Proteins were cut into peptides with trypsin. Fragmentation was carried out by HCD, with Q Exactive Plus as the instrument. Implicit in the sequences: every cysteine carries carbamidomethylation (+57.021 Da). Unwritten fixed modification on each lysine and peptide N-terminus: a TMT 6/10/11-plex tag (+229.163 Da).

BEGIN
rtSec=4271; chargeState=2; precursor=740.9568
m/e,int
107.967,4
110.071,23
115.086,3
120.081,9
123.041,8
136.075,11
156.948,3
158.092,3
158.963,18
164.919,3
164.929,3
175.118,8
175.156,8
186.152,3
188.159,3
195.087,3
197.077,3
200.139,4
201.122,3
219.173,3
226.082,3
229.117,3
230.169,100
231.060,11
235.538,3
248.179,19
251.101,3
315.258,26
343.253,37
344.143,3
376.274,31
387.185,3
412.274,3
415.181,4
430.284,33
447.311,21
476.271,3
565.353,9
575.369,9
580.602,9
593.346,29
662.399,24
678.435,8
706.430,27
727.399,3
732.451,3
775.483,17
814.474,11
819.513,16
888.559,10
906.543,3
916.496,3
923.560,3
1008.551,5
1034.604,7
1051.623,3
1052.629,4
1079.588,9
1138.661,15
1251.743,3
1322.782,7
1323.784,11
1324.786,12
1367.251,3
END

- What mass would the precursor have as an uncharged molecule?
  1479.899 Da, obtained as 2 × (m/z − 1.00728).

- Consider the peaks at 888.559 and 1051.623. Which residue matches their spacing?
  Peak-to-peak difference 163.064; matches tyrosine (Y), residue mass 163.063.

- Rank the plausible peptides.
  ISYLLSQAK
Match confidence: high

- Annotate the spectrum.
  whole tag: 230.169
b1+: 343.253
b2+: 430.284
y1+: 376.274
b3+: 593.346
b4+: 706.430
a1+: 315.258
y4+: 662.399
y2+: 447.311
y5+: 775.483
b5+: 819.513
y8+: 1138.661
imm Y: 136.075
y6+: 888.559
y3+: 575.369
a3+: 565.353
a4+: 678.435
b7+: 1034.604
y7+ M+1: 1052.629
int(SY): 251.101
prec-NH3++: 732.451
y7+: 1051.623
b2-H2O+: 412.274
int(LS): 201.122
b6+: 906.543

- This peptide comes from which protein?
  Interferon-activable protein 203 (Ifi203, O35368), residues 303 to 311.

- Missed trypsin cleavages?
  Zero missed sites.